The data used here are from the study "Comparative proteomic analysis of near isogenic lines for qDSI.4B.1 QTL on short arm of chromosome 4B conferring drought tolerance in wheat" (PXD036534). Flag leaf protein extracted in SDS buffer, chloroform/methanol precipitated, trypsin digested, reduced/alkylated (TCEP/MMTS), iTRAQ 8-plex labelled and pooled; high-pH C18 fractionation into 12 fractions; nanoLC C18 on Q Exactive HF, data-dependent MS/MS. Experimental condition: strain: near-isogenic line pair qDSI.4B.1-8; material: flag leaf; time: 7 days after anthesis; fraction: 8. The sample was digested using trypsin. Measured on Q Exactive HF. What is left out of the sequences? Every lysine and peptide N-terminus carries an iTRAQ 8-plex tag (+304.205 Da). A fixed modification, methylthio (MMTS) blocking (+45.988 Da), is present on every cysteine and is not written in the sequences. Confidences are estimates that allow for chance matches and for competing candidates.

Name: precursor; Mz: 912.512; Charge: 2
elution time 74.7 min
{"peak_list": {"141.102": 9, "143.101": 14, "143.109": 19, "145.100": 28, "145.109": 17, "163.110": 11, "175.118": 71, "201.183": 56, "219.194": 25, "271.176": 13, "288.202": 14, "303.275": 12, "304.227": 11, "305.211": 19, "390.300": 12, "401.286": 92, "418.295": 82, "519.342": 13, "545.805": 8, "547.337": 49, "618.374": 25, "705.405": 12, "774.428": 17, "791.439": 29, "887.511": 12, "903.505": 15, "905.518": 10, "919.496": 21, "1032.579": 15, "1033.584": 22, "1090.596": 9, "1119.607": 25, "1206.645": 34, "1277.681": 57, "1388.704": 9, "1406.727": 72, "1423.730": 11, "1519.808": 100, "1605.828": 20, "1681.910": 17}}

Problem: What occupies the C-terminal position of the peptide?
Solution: R, arginine.

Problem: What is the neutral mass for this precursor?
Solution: Mass (neutral) 1823.009 Da, computed as (m/z − 1.00728) × 2.

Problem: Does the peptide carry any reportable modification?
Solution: No modification to report.

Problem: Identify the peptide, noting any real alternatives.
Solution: LEASSLQGFADLLR
Posterior probability: 0.99
Next best: -

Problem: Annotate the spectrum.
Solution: 175.118: y_1, 271.176: y_2-NH3, 288.202: y_2, 305.211: whole tag, 390.300: a_1, 401.286: y_3, 418.295: b_1, 519.342: a_2, 547.337: b_2, 618.374: b_3, 705.405: b_4, 774.428: b_5-H2O, 791.439: y_7, 887.511: b_6-H2O, 903.505: p-H2O 2+, 905.518: b_6, 919.496: y_8, 1032.579: y_9, 1033.584: b_7, 1090.596: b_8, 1119.607: y_10, 1206.645: y_11, 1277.681: y_12, 1388.704: y_13-H2O, 1406.727: y_13, 1423.730: b_11

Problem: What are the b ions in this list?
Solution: b1, b2, b3, b4, b6, b7, b8 and b11.

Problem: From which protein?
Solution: Glycosyltransferase (CFC21_009592, A0A9R1ITU9), residues 178 to 191.

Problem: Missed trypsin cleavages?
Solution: None present.

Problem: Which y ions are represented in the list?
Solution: y1, y2, y3, y7, y8, y9, y10, y11, y12 and y13.